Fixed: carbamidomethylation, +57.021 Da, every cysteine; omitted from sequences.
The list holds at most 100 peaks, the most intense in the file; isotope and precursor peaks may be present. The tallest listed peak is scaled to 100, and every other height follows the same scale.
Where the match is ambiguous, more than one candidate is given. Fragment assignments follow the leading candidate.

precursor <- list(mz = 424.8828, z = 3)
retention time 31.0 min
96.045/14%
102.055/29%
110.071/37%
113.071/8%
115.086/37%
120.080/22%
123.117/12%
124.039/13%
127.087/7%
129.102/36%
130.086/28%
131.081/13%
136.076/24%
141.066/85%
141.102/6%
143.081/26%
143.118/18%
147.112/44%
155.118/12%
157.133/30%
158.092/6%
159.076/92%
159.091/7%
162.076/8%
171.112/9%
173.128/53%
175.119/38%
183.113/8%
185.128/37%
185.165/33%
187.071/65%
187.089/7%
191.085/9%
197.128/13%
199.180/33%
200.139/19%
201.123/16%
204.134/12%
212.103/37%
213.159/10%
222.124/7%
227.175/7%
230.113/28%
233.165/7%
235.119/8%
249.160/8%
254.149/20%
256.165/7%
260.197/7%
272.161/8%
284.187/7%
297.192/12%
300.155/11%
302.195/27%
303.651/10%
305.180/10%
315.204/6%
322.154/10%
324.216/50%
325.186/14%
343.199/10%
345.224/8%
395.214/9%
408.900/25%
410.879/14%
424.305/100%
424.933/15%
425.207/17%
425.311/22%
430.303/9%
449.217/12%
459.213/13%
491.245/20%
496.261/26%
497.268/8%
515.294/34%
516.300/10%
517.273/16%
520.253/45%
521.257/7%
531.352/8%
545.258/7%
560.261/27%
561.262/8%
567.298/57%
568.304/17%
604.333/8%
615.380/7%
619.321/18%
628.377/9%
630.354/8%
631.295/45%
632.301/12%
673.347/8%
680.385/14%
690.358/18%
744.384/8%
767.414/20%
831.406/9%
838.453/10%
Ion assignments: y1+ +R (175.119) | y2+ +M[Oxidation] (322.154) | y3+ +H (459.213) | y3++ (230.113) | y4+ +T (560.261) | y5+ +A (631.295) | y6+ +I (744.384) | y7+ +S (831.406) | b2+ +GE (187.071) | b3+ +I (300.155) | y1-NH3+ (158.092) | y3-CH4SO+ (395.214) | y4-CH4SO+ (496.261) | y5-CH4SO+ (567.298) | y6-CH4SO+ (680.385) | y7-CH4SO+ (767.414) | y8-CH4SO+ (838.453) | a2+ (159.076) | a3+ (272.161) | int IAA (256.165) | int IAAS (343.199) | immonium E (102.055) | immonium H (110.071) | y4-CH4SO+ 13C (497.268) | y4+ 13C (561.262) | y5-CH4SO+ 13C (568.304) | y5+ 13C (632.301)
Possible identities:
1) GEIAASIATHM[Oxidation]R | 99%
Formula: C52H89N17O18S; Monoisotopic mass: 1271.6292 Da; Mass error: -2.1 ppm; Matched intensity: 31%; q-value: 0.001; Precursor neutral mass: 1271.627 Da

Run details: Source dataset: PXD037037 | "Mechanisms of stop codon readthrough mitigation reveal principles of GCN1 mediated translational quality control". Species listed for the study: Caenorhabditis elegans and Homo sapiens. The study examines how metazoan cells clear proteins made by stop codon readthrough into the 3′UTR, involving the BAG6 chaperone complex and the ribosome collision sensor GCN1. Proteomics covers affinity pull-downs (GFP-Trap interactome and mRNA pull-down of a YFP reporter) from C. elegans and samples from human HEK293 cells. Proteolysis was carried out with trypsin. Tandem mass spectra were obtained on Q Exactive HF by means of HCD fragmentation.